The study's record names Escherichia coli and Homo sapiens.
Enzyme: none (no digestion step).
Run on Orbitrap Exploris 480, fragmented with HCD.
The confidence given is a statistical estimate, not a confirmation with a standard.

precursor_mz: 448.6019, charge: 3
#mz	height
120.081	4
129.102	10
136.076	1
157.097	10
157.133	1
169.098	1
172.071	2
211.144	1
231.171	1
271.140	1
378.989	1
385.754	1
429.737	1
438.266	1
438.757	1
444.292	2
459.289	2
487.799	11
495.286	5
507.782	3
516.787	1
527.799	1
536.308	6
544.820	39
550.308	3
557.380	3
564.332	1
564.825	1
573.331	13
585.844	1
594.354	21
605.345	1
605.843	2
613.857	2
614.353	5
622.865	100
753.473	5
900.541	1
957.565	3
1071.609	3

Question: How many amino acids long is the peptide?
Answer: A total of 13 residues.

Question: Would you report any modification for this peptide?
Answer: No reportable modification.

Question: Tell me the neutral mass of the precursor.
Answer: Taking the proton mass 1.00728 off the m/z and then multiplying by 3 gives 1342.784 Da.

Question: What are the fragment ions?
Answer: y2 (231.171); y4 (444.292); y5 (557.380); y7²⁺ (385.754); y8²⁺ (459.289); y9²⁺ (487.799); y10²⁺ (544.820); y11²⁺ (594.354); y12²⁺ (622.865); b2 (157.097); b12²⁺ (613.857); y7-NH3 (753.473); y8-NH3 (900.541); y9-NH3 (957.565); y10-NH3 (1071.609); y10-NH3²⁺ (536.308); y11-NH3²⁺ (585.844); y12-NH3²⁺ (614.353); b12-NH3²⁺ (605.345); a2 (129.102); internal NG (172.071); internal GVN (271.140); immonium F (120.081); b12-NH3²⁺ M+1 (605.843)

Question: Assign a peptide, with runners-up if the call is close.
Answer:
- VGVNGFGRIGRLV (confidence 99%)

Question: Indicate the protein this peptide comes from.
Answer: Glyceraldehyde-3-phosphate dehydrogenase (GAPDH, P04406, Homo sapiens), residues 6 to 18.